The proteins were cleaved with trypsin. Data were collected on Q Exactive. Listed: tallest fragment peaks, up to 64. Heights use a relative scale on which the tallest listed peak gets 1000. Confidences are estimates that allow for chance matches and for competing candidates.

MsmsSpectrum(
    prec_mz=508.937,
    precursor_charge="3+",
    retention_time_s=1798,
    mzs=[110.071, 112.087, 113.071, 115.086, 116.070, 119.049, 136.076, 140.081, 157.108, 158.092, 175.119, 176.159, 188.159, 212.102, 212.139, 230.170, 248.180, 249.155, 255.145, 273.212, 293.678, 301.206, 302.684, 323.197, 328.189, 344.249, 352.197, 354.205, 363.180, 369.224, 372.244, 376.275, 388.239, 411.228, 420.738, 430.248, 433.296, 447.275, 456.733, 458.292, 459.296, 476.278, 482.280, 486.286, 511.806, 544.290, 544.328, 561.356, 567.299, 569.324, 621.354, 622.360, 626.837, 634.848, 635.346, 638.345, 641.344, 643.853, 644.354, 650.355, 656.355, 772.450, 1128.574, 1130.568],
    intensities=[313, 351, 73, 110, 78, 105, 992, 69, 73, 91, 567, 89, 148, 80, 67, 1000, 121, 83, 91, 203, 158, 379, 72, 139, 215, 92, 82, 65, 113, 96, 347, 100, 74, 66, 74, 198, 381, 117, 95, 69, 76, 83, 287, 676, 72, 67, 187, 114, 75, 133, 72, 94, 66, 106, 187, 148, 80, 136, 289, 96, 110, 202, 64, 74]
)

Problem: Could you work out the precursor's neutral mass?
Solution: (m/z − 1.00728) × 3 = 1523.789 Da.

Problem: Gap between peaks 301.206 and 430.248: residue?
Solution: The spacing comes out at 129.042. That corresponds to glutamate (E), residue mass 129.043.

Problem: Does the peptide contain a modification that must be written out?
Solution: Yes. Modification(s): a TMT 6/10/11-plex tag on the N-terminus, phosphorylation on S4 and a TMT 6/10/11-plex tag on K9.

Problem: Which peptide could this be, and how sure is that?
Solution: [+229.1629]-AERS[+79.9663]PNQGK[+229.1629], 99%

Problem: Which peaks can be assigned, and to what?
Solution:
  230.170 intact tag
  433.296 y2
  301.206 b1
  112.087 R-NH3 immonium
  328.189 b4-H3PO4(2+)
  273.212 a1
  772.450 y5
  430.248 b2
  544.328 y3-NH3
  293.678 b3(2+)
  569.324 b3-NH3
  561.356 y3
  376.275 y1
  476.278 prec-H3PO4(3+)

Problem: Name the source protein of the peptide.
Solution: Ribosome-binding protein 1 (RRBP1, Q9P2E9), residues 530 to 538.